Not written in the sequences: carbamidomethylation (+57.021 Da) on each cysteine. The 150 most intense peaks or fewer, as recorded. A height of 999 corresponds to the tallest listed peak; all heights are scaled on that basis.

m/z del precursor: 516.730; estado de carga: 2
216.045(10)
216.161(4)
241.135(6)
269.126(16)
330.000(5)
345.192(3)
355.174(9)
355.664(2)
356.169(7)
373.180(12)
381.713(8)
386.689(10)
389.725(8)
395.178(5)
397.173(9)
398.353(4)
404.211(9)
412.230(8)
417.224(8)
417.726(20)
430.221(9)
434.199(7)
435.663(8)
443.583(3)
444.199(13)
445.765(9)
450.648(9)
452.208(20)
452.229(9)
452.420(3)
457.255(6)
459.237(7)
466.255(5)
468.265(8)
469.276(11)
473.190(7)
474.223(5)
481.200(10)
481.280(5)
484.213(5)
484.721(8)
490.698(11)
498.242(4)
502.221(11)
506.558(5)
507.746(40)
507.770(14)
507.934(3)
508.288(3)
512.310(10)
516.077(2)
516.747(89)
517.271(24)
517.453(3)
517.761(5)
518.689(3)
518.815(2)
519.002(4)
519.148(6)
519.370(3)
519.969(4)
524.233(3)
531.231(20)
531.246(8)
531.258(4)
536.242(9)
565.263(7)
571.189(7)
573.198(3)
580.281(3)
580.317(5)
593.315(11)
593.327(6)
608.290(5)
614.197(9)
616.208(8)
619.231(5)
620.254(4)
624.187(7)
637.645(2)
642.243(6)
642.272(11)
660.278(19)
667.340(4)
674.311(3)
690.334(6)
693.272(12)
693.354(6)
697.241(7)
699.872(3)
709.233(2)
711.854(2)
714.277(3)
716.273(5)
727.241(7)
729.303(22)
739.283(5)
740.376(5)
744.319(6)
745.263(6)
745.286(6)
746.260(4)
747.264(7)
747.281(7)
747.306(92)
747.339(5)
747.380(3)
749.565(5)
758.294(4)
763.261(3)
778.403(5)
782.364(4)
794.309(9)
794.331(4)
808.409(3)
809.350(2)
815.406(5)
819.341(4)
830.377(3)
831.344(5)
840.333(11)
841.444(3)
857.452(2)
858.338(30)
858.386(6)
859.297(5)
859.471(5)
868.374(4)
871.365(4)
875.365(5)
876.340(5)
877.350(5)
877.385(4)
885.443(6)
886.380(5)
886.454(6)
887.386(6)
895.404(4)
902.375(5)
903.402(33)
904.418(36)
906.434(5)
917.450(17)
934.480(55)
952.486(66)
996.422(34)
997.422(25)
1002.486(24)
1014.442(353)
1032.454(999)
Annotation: 269.126 [b(2)-17], 345.192 [a(3)], 355.174 [b(3)-18], 373.180 [b(3)], 452.208 [y(6)^2+], 484.213 [b(4)-18], 502.221 [b(4)], 531.231 [y(3)], 642.272 [y(4)-18], 660.278 [y(4)], 727.241 [b(5)-18], 729.303 [y(5)-18], 745.263 [b(5)], 746.260 [b(5) isotope], 747.306 [y(5)], 840.333 [b(6)-18], 858.338 [b(6)], 886.380 [y(6)-17], 903.402 [y(6)], 1032.454 [p]
Top hit: ERSEY(ph)LR
Confidence: probable
PTMs: phosphorylation on Y5
Calculated monoisotopic mass: 1031.4437 Da
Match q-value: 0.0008
Organism: Homo sapiens
Precursor neutral mass: 1031.445 Da
Order taken from the database: none

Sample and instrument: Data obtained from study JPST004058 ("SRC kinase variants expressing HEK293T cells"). Derived from Homo sapiens. HEK293T cells expressing GFP-fused SRC kinase domain variants were compared with GFP-only control cells. Phosphopeptides were enriched and analysed by phosphoproteomics to study the effects of the variants. Sample conditions: strain: HEK293T; material: cell lysate; extract: TiO2 phosphopeptide enrichment. Enzymatic digestion was performed using trypsin.